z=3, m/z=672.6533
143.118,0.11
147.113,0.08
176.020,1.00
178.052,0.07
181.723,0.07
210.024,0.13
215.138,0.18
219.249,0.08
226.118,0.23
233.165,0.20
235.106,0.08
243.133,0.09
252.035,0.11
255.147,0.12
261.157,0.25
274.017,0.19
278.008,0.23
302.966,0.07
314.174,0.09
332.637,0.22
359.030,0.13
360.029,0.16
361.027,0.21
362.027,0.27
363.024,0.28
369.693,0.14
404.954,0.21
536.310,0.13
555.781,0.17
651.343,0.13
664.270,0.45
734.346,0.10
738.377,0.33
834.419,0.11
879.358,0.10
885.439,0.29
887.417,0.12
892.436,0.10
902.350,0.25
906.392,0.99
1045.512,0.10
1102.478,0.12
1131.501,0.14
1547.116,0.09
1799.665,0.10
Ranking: {"[+27.9949]-LTPEHQGDPQFSDFKNK": "highly likely, 85%"}
Modified residues: formylation on the N-terminus
Chemical formula: C89H130N24O30
Monoisotopic mass: 2014.9385 Da
Error: -0.2 ppm
Explained intensity: 41%
Bond coverage: 9 of 16
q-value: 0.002
From protein: Type IX secretion system membrane protein PorP/SprF (Fjoh_3951, A5FCV6)
Protein positions: 130-146
Measured neutral mass: 2014.938 Da
Matched peaks: y1 = 147.113 | a2 = 215.138 | b2 = 243.133 | y2 = 261.157 | y6^2 = 369.693 | y4 = 536.310 | y9^2 = 555.781 | y5 = 651.343 | internal PEHQGD = 664.270 | b6 = 734.346 | y6 = 738.377 | y7 = 885.439 | y15^2 = 887.417 | b8 = 906.392 | b10 = 1131.501

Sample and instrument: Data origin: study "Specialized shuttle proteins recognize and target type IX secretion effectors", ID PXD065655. Material from Flavobacterium johnsoniae was analysed. Sample details: strain: CJ1827 (streptomycin-resistant derivative of ATCC 17061); material: cell lysate; medium: Casitone Yeast Extract (CYE); extract: anti-GFP co-immunoprecipitation after DSSO cross-linking. Protease for the digest: trypsin. Spectra were acquired on Q Exactive Plus. Fragments with a clear isotope pattern were recalculated as singly charged ions.